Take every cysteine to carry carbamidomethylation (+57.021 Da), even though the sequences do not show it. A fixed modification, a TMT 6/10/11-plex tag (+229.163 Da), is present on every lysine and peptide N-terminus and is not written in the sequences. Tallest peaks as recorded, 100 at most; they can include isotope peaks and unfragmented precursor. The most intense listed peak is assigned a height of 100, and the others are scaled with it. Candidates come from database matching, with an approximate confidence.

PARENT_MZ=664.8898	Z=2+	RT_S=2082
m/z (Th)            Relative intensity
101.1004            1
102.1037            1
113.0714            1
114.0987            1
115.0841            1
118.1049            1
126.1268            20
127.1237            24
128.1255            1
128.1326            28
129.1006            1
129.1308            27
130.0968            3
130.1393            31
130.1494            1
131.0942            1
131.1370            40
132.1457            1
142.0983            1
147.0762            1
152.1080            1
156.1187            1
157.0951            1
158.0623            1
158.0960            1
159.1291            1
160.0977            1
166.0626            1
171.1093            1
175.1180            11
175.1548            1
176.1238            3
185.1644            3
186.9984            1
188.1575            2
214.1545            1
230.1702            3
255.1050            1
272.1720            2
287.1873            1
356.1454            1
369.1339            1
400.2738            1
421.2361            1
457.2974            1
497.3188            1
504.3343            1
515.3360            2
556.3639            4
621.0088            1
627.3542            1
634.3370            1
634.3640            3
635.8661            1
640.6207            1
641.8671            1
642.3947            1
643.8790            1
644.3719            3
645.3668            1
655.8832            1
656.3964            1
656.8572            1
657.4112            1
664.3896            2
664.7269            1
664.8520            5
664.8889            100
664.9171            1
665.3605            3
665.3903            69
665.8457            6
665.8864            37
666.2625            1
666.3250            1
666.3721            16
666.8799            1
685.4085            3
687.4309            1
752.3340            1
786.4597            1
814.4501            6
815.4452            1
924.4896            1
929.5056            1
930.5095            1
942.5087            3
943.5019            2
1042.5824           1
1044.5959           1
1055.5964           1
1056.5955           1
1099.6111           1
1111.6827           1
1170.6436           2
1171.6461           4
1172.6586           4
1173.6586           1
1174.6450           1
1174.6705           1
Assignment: GLGVEEQLVR (prob. 99%)
Mods: only the fixed ones
Molecular formula: C55[13C]4H102N15[15N]O18
Backbone bonds with an ion: 9 of 9
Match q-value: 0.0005
Residues whose order the peaks leave open: none
Fragment assignments: 126.13 reporter | 127.12 reporter | 128.13 reporter | 128.13 reporter | 129.13 reporter | 130.14 reporter | 131.14 reporter | 175.12 y1 | 230.17 tag ion | 287.19 b1 | 400.27 b2 | 457.30 b3 | 497.32 y4-18 | 515.34 y4 | 556.36 b4 | 627.35 y5-17 | 644.37 y5 | 655.88 precursor-18^2 | 657.41 a5 | 664.89 precursor^2 | 665.39 precursor^2 isotope | 665.89 precursor^2 2nd isotope | 685.41 b5 | 786.46 a6 | 814.45 b6 | 924.49 b7-18 | 929.51 y8 | 930.51 y8 isotope | 942.51 b7 | 1042.58 y9 | 1055.60 b8 | 1056.60 b8 isotope

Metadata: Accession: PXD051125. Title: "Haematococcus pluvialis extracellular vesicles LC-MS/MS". Recorded for this sample: organism: Haematococcus pluvialis; material: extracellular vesicles from culture medium; treatment: high light (350 µmol/m2/s) and sodium acetate (45 mM) stress; extract: exosome protein extraction kit, tryptic peptides; method: TMT labelling, HPLC fractionation, LC-MS/MS. The digestion used trypsin.